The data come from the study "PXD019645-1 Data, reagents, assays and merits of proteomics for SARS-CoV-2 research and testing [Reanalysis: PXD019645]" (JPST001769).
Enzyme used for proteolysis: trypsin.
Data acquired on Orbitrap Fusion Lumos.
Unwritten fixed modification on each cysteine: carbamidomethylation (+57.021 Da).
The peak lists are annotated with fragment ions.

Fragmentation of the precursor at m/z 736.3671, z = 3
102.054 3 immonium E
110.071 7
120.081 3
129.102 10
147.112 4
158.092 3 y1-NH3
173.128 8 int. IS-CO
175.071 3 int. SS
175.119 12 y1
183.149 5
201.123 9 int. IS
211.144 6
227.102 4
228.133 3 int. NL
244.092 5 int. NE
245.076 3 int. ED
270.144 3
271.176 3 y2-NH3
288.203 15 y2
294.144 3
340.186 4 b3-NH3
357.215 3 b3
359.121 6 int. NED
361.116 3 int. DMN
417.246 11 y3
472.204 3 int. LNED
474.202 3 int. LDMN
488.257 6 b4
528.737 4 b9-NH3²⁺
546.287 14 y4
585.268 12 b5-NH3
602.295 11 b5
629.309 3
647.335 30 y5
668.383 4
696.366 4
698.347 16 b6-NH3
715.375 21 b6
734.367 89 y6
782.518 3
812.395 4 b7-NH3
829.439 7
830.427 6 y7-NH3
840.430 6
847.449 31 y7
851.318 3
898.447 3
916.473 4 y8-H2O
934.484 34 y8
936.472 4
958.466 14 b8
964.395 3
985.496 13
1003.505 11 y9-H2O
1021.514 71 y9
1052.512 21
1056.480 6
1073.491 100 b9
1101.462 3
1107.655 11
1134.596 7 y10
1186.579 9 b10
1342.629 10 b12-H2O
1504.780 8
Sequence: KLDMNLNEDISSLSTEELR
Probability: 0.75
Competing matches: KLDMNLNEDLSSLSTEELR (prob. 0.20)
The I/L forms fit the peaks equally well.
Probably mixed in: HENCYFLHPPMPALLQLK [z=3] - y1 147.112, b6 851.318, b7 964.395, b8 1101.462, y10 1107.655